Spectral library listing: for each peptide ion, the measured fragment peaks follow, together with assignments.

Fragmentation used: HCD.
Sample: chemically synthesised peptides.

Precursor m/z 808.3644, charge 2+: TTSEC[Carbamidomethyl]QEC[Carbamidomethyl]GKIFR
130.09  22%; 133.04  14% <immonium C(cam)>; 157.10  14%
175.11  30% <a2>; 175.12  27% <y1>; 185.09  25% <b2-H2O>
203.10  42% <b2>; 217.08  17% <int SE>; 254.11  14%
272.12  36% <b3-H2O>; 289.10  15% <int C[Carbamidomethyl]Q>; 322.19  57% <y2>
377.11  14% <int SEC[Carbamidomethyl]>; 401.17  18% <b4-H2O>; 418.14  13% <int EC[Carbamidomethyl]Q>
419.18  12% <b4>; 435.27  52% <y3>; 563.37  12% <y4>
590.77  10% <y9-NH3^2>; 599.28  68% <y9^2>; 620.39  50% <y5>
654.79  21% <y10-H2O^2>; 663.80  32% <y10^2>; 698.31  14% <y11-H2O^2>
698.81  18% <y11-NH3^2>; 707.32  100% <y11^2>; 757.84  36% <y12^2>
777.35  15%; 780.42  89% <y6>; 790.35  11%
790.85  13%; 799.36  21% <prec-H2O^2>; 799.86  22% <prec-NH3^2>
909.46  87% <y7>; 1020.50  20% <y8-NH3>; 1037.52  74% <y8>
1180.52  16% <y9-NH3>; 1197.55  89% <y9>; 1326.59  32% <y10>
1413.63  60% <y11>
Confidence in the match: 99%

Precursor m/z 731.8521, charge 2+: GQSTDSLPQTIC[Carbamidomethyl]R
129.07  2%; 169.06  7% <b2-NH3>; 175.12  3% <y1>
186.09  20% <b2>; 255.11  2% <b3-H2O>; 273.12  7% <b3>
286.10  2% <int STD-H2O>; 304.11  2% <int STD>; 335.15  11% <y2>
356.16  4% <b4-H2O>; 373.13  2%; 387.70  3% <y6^2>
391.15  3% <int STDS>; 448.23  4% <y3>; 468.21  3%
471.18  2% <b5-H2O>; 486.22  4%; 489.20  3% <b5>
504.23  3%; 549.28  6% <y4>; 636.26  3%
653.29  5%; 654.28  4%; 661.32  2% <a7>
671.30  6% <b7-H2O>; 672.29  3%; 677.34  3% <y5>
689.31  7% <b7>; 713.84  3%; 714.34  3%
722.36  3%; 722.85  3% <prec-H2O^2>; 723.35  4% <prec-NH3^2>
757.37  2% <y6-NH3>; 774.39  100% <y6>; 887.48  8% <y7>
974.51  11% <y8>; 1089.54  9% <y9>; 1190.59  6% <y10>
1277.62  12% <y11>
Confidence in the match: 99%

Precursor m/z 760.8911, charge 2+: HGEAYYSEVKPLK
110.07  34% <immonium H>; 129.10  16% <y1-H2O>; 147.11  18% <y1>
195.09  37% <b2>; 202.08  9%; 305.18  19%
324.13  20% <b3>; 339.24  9% <y3-H2O>; 357.25  100% <y3>
386.19  22%; 395.17  18% <b4>; 457.23  30%
485.34  15% <y4>; 526.25  20%; 558.23  23% <b5>
584.41  14% <y5>; 590.35  15%; 597.29  11%
631.29  11% <b11^2>; 687.84  22% <b12^2>; 692.36  16% <y12^2>
696.85  18%; 721.30  23% <b6>; 728.35  22%
733.34  18%; 738.37  15%; 743.37  75%
751.33  15%; 751.89  84% <prec-H2O^2>; 800.49  13% <y7>
937.36  23% <b8>; 963.55  24% <y8>; 1004.46  14%
1036.44  50% <b9>; 1126.60  20% <y9>; 1164.53  47% <b10>
1165.52  24%; 1197.65  22% <y10>; 1326.70  25% <y11>
1383.72  26% <y12>
Confidence in the match: 99%

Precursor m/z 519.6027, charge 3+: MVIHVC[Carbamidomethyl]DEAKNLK
120.08  9%; 129.10  6% <y1-H2O>; 147.11  5% <y1>
157.13  15%; 185.13  21%; 203.12  32% <a2>
231.12  18% <b2>; 249.12  11%; 251.15  8%
277.12  11%; 287.19  4% <y5^2>; 360.20  6%
405.21  6% <y10^3>; 428.27  4%; 428.77  7%
442.90  19% <y11^3>; 475.92  5% <y12^3>; 489.24  5% <y8^2>
513.93  5% <prec-NH3^3>; 529.77  17% <y9-H2O^2>; 538.77  11% <y9^2>
586.31  21%; 595.28  4%; 598.35  7%
607.30  41% <y10^2>; 650.83  19%; 663.85  64% <y11^2>
686.35  100%; 690.35  4%; 713.38  29% <y12^2>
721.87  61%; 724.33  6%; 758.48  4%
760.38  8%; 761.39  21%; 795.36  6%
856.54  6%; 890.43  4%; 977.47  5% <y8>
1076.55  5% <y9>
Confidence in the match: 99%